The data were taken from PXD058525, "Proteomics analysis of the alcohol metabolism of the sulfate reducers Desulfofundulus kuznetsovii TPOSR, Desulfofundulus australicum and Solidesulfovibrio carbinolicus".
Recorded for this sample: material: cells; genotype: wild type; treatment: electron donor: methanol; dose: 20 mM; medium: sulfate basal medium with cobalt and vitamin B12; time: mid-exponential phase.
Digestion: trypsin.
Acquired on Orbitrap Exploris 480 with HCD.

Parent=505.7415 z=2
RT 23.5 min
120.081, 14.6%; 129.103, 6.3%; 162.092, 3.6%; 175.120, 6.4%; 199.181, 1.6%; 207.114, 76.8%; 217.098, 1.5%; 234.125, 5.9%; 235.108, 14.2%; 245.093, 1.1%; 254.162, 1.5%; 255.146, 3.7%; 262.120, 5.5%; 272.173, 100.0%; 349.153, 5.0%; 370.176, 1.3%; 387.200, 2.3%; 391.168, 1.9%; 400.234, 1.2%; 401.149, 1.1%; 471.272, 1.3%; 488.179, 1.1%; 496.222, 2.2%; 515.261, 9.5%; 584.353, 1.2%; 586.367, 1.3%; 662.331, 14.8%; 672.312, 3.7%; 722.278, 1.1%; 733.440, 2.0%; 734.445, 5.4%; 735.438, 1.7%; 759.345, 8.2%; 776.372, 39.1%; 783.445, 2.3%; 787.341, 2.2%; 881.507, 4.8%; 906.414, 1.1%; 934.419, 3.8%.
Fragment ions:
y1 +R	175.12
y2 +P	272.17
y3 +D	387.20
y4 +Q	515.26
y5 +F	662.33
y6 +N	776.37
b2 +SF	235.11
b3 +N	349.15
b4 +F	496.22
y2-H2O	254.16
y2-NH3	255.15
y3-NH3	370.18
y6-NH3	759.35
y7-NH3	906.41
b2-H2O	217.10
b6-NH3	722.28
a2	207.11
int(FN-CO)	234.13
int(FN)	262.12
F immonium	120.08
Peptide matches:
  SFNFQDPR - high, 99%
Modified residues: none; Chemical formula: C45H63N13O14; Calculated monoisotopic mass: 1009.4617 Da; Mass error: +6.6 ppm; Intensity explained: 87%; Bond coverage: 6 of 7; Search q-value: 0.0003; Measured neutral mass: 1009.468 Da; Order taken from the database: S1-F2